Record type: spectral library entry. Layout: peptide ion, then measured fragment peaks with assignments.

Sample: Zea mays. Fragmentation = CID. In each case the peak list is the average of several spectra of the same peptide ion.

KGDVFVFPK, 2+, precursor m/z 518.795
244.161/73 y2;
284.119/7 b3-NH3;
301.146/13 b3;
362.162/7 internal-DVF;
372.215/10 a4;
383.182/11 b4-NH3;
391.227/56 y3;
392.193/7;
400.211/22 b4;
419.185/26 internal-GDVF;
448.213/13;
461.234/12 internal-DVFV;
490.257/12;
490.298/17 y4;
502.260/16;
510.273/41 parent-NH3++;
529.269/10 b5-H2O;
530.253/21 b5-NH3;
547.278/48 b5;
601.320/19;
618.354/39 a6;
628.336/11 b6-H2O;
629.322/33 b6-NH3;
637.320/13;
637.363/28 y5;
638.358/10 y5 13C;
646.346/92 b6;
649.334/11;
665.322/16;
666.351/9;
694.346/45;
736.428/18 y6;
748.393/20;
765.417/43 a7;
775.405/12 b7-H2O;
776.390/25 b7-NH3;
793.413/100 b7;
851.454/31 y7;
890.473/8 b8;
908.477/90 y8
ID confidence: 99%